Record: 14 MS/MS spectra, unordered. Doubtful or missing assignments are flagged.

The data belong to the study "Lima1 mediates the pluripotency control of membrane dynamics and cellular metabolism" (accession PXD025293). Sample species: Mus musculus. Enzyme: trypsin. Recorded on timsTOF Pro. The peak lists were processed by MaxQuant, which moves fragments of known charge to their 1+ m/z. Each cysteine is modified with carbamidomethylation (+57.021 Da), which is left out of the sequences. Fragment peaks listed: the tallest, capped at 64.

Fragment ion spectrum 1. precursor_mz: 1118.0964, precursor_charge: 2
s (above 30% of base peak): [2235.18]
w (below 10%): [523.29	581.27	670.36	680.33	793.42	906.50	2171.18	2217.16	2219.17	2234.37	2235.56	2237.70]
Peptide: HNLSEVLLATM(ox)NILFTQFK 0.90
Modified residues: oxidation on M11; Mass error: +0.6 ppm; Species: Mus musculus
Peak annotations:
p	2235.18
b6	680.33
b7	793.42
b8	906.50
y4	523.29
b5	581.27
y5	670.36

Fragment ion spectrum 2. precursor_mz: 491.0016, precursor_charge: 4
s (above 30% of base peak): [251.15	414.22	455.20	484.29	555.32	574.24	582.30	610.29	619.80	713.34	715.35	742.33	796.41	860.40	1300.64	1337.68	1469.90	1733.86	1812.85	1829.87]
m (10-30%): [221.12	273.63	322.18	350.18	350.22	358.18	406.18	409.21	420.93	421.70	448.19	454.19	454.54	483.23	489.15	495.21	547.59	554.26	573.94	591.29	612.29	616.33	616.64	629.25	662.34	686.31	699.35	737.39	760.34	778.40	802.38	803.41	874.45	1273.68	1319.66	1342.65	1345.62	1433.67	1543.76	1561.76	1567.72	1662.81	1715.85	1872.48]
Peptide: INATSHVIQHPM(ox)FGAGHK 0.90
Modified residues: oxidation on M12; Mass error: +1.8 ppm; Species: Mus musculus
Peak annotations:
y17-H2O	1829.87
y8	860.40
y8-CH4SO	796.41
y12	1337.68
y16	1733.86
y11++	619.80
b15-NH3++	802.38
y17+++	616.64
y16-H2O	1715.85
y14-H2O	1543.76
y7-CH4SO	699.35
y14	1561.76
y15	1662.81
y6	616.33

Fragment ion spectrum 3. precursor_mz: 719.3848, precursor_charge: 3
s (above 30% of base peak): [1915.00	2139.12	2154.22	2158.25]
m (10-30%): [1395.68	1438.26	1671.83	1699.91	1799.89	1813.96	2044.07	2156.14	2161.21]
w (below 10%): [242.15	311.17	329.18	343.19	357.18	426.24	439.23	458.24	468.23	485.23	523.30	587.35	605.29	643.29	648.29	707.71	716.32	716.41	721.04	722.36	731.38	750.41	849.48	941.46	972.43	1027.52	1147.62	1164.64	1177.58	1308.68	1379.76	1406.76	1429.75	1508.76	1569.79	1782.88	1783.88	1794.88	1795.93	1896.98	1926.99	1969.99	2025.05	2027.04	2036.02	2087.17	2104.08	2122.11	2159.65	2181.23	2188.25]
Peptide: LQTNPLQHLFDVYVQVNK 0.90
Modified residues: none; Mass error: -4.6 ppm; Species: Mus musculus
Peak annotations:
y16	1915.00
y14	1699.91
p	2156.14
y15	1813.96
y17-H2O	2025.05
b2	242.15
y6	750.41
y5	587.35
y16-H2O	1896.98
b12	1406.76
y15-H2O	1795.93
b8-NH3++	458.24
b9++	523.30
b4-H2O	439.23
b3	343.19
b13	1569.79
int(TNPL)	426.24
y7	849.48

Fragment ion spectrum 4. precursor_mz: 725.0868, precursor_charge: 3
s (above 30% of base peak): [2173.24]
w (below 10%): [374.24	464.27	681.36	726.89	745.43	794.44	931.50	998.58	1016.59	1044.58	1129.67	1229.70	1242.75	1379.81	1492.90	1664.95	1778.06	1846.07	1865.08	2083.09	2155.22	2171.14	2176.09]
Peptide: RQIFSLLSAILHLGNISYK 0.90
Modified residues: none; Mass error: -1.5 ppm; Species: Mus musculus
Peak annotations:
p	2173.24
y6	681.36
y8	931.50
b12	1379.81
y9	1044.58
b6	745.43
y7	794.44
b9-H2O	998.58
b13	1492.90
b10	1129.67
b8-H2O++	464.27
b11	1242.75
b17-H2O	1846.07
b9	1016.59

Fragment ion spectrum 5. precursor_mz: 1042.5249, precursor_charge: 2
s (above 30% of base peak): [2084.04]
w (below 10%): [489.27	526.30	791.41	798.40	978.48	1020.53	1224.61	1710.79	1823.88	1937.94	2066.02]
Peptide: FIIDEELFGQTHQHELK 0.90
Modified residues: none; Mass error: -1.1 ppm; Species: Mus musculus
Peak annotations:
p	2084.04
y6	791.41
y15	1823.88
y13++	798.40
b4	489.27
b16	1937.94
y4	526.30
y10	1224.61
y8	1020.53
y14	1710.79

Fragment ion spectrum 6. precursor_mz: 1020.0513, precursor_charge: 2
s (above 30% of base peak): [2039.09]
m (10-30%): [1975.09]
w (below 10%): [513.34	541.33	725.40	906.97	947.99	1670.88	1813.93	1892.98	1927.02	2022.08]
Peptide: ILGSGIYSSSVLHGM(ox)VFKK 0.60 or something else 0.40
Peak annotations:
p	2039.09
a6	513.34
y17++	906.97
y6	725.40
b18	1892.98
b6	541.33

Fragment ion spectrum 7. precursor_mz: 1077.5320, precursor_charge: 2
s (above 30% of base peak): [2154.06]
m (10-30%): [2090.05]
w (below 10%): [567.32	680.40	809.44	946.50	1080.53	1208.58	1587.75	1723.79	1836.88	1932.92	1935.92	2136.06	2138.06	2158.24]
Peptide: FGIICM(ox)EDLIHEIYTVGK 0.90
Modified residues: oxidation on M6; Mass error: -2.0 ppm; Species: Mus musculus
Peak annotations:
p	2154.06
y15	1836.88
y5	567.32
y8	946.50
y14	1723.79
b16-H2O	1932.92
b13	1587.75
y7	809.44
b10	1208.58
y6	680.40

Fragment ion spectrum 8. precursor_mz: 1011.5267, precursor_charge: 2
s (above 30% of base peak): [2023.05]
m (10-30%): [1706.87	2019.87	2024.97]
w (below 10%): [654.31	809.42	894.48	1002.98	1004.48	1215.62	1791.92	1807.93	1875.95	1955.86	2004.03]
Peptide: LTTPGTHTFTLVVSQYEK 0.90
Modified residues: none; Mass error: -4.0 ppm; Species: Mus musculus
Peak annotations:
y15	1706.87
y16	1807.93
y5	654.31
b17	1875.95
b8	809.42

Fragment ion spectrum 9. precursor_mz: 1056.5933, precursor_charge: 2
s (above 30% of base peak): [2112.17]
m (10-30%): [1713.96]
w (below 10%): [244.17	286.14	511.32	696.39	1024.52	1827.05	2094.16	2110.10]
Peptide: GLDIPTVQVVINHNTPGLPK 0.90
Modified residues: none; Mass error: -0.9 ppm; Species: Mus musculus
Peak annotations:
p	2112.17
y16	1713.96
y17	1827.05
b3	286.14
y5	511.32
y2	244.17
b7	696.39

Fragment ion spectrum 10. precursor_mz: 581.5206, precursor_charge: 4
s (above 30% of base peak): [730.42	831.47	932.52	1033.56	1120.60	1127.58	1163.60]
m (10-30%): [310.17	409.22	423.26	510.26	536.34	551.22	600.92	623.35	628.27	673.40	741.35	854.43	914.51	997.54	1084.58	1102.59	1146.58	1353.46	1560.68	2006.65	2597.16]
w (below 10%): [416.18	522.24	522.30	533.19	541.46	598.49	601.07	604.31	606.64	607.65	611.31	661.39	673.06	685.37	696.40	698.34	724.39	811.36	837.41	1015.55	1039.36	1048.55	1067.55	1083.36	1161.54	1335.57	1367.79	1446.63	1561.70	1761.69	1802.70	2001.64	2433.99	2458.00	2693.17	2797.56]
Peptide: FQM(ox)QVLPQCGHAVHEDAPDK 0.60 or something else 0.40
Peak annotations:
y14	1560.68
b4	551.22
y12	1335.57
y13-NH3	1446.63
y7	811.36

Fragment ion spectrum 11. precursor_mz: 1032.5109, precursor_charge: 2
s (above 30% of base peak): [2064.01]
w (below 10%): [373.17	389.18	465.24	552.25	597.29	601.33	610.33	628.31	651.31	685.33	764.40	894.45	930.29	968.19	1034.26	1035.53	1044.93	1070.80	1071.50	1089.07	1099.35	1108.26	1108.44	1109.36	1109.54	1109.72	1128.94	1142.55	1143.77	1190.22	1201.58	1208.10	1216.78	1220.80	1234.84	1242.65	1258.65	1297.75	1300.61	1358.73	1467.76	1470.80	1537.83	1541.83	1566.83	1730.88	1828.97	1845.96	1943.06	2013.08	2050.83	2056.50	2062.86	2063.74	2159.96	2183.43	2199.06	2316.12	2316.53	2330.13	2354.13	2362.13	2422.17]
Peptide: YVAAM(ox)VLSAAGDTLGYFNGK 0.90
Modified residues: oxidation on M5; Mass error: +1.9 ppm; Species: Mus musculus
Peak annotations:
p	2064.01
y10	1071.50
b7	764.40
b6	651.31
y6	685.33
y11	1142.55
y4	465.24
b5	552.25
y5	628.31
y13	1300.61

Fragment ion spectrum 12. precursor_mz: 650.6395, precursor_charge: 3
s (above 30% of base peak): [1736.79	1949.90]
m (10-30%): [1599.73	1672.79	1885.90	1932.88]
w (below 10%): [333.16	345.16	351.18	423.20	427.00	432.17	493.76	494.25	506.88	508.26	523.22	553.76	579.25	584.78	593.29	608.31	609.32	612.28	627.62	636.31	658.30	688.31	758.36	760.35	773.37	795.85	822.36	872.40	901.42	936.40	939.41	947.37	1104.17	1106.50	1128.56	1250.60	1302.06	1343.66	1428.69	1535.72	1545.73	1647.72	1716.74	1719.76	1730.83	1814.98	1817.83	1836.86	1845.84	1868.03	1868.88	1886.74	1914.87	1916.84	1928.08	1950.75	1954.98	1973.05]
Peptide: NVHGDIHAGLNGWM(ox)EQR 0.99
Modified residues: oxidation on M14; Mass error: +0.2 ppm; Species: Mus musculus
Peak annotations:
p	1949.90
y15	1736.79
y14	1599.73
y15-CH4SO	1672.79
b9	901.42
y7	936.40
y15-NH3	1719.76
y6	822.36
b7	773.37
y9	1106.50
y14-CH4SO	1535.72
b6	636.31
b5	523.22
b11	1128.56
y11-CH4SO	1250.60
y4	579.25
y16-H2O	1817.83
b3	351.18
y7-CH4SO	872.40
b15	1647.72
y6-CH4SO	758.36
b12-NH3++	584.78
b3-H2O	333.16
b12++	593.29
y9++	553.76
a6	608.31

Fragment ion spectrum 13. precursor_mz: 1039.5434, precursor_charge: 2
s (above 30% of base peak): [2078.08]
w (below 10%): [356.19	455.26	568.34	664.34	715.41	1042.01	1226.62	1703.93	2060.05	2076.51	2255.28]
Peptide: NQLVLFHSAVAAYFAGNQK 0.90
Modified residues: none; Mass error: -1.1 ppm
Peak annotations:
p	2078.08
b6	715.41
y12	1226.62
b3	356.19
b5	568.34
b4	455.26
y6	664.34

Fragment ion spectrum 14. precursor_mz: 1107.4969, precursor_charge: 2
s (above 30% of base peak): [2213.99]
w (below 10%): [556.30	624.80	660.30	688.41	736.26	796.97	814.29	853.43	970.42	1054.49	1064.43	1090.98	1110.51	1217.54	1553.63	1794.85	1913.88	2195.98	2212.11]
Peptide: YHHCTDEPLHAIYDSVEK 0.60 or something else 0.40
Peak annotations:
p	2213.99
y16	1913.88
y7	853.43
b6	814.29